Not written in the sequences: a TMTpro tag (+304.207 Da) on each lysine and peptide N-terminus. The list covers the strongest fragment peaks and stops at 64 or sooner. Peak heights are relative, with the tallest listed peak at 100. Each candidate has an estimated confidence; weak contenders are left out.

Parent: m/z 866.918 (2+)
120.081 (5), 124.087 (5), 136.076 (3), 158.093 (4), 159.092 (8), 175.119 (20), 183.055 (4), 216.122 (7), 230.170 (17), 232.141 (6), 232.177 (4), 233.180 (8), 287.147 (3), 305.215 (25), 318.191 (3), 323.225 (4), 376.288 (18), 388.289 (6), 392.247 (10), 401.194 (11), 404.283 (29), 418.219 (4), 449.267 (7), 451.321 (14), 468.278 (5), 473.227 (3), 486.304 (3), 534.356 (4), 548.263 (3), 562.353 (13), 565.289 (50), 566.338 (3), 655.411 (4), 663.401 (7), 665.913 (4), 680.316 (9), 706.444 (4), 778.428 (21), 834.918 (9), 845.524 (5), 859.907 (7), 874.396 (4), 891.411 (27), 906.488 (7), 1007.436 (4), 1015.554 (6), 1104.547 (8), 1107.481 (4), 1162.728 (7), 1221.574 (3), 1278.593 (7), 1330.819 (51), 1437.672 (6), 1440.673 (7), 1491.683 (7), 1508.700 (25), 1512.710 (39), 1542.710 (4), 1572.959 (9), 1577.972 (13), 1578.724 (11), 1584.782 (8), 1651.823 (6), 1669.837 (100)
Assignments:
immonium F 120.081
y1-NH3 158.093
immonium W 159.092
y1 175.119
y2 232.141
tag ion 305.215
b1 392.247
y3-NH3 401.194
y3 418.219
b2 449.267
a3 534.356
y4-NH3 548.263
b3 562.353
y4 565.289
b4 663.401
y5 680.316
b5 778.428
prec-CH4SO²⁺ 834.918
y7-CH4SO 891.411
b6 906.488
b8-CH4SO 1104.547
y9-CH4SO 1107.481
Matches: {"SGLTDQM(ox)DFWGR": "confident"}
Intensity explained: 35% | Bonds covered: 11 of 11 | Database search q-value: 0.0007 | Neutral mass: 1731.821 Da | Specificity: one end was not made by the enzyme | Residues the ladder does not order: none

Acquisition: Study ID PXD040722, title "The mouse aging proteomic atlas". Organism(s): Mus musculus. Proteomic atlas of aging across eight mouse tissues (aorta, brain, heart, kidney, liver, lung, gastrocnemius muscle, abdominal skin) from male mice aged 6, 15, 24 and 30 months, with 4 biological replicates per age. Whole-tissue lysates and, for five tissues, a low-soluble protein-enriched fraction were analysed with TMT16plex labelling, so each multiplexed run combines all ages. Sample details: strain: C57BL/6J; genotype: wild type; mixed in run: ages 6, 15, 24 and 30 months. enzyme=trypsin. MS instrument: Orbitrap Fusion Lumos.